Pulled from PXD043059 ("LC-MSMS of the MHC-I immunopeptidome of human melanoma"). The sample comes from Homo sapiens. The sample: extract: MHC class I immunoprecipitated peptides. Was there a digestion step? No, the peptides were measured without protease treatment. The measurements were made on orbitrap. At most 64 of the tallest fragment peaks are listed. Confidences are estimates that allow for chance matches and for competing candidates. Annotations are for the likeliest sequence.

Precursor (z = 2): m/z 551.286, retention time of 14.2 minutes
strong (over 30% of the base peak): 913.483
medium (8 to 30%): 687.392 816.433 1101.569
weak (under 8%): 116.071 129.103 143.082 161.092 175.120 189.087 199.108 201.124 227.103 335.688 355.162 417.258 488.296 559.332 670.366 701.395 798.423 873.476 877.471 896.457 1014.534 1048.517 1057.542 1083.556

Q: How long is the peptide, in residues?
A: Number of residues: 10.

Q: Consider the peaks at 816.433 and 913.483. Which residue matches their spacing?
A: Delta = 97.050; match: proline (P) (residue mass 97.053).

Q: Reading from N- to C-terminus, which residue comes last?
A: Arginine (R)

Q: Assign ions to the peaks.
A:
* 175.120 = y1
* 417.258 = y3
* 488.296 = y4
* 559.332 = y5
* 687.392 = y6
* 816.433 = y7
* 913.483 = y8
* 1014.534 = y9
* 189.087 = b2
* 670.366 = y6-NH3
* 335.688 = y6-NH3++
* 798.423 = y7-H2O
* 896.457 = y8-NH3
* 161.092 = a2
* 1101.569 = prec
* 143.082 = internal-AA
* 199.108 = internal-TP
* 227.103 = internal-PE
* 355.162 = internal-PEQ

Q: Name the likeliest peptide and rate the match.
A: STPEQAAKNR - 0.99

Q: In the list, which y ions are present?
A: y1, y3, y4, y5, y6, y7, y8 and y9.